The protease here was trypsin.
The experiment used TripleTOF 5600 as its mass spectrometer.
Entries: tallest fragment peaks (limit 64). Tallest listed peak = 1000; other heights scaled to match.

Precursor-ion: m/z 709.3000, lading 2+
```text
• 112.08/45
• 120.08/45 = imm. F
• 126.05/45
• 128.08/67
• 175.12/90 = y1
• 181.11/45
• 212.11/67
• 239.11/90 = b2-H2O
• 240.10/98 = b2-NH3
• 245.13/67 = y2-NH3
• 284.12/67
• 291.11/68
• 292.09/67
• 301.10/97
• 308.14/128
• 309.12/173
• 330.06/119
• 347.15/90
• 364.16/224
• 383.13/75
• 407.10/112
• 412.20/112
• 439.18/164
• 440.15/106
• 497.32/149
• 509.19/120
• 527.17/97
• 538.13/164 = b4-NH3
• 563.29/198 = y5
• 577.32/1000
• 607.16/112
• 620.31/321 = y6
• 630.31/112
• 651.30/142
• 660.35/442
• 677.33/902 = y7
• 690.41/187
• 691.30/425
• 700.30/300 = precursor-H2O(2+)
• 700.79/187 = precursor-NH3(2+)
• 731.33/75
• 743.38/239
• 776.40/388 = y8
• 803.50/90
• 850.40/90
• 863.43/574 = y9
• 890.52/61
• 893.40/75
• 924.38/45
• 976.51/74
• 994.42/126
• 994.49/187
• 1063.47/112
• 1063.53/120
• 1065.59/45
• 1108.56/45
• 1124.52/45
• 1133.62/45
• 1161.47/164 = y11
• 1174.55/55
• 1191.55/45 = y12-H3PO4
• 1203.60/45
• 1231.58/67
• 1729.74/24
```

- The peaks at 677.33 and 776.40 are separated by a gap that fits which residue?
  It works out to 99.07, which fits valine (V) (residue mass 99.07).

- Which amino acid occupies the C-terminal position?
  Arginine (R)

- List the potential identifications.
  - QQS[Phospho]MSVGGPGFSR	99%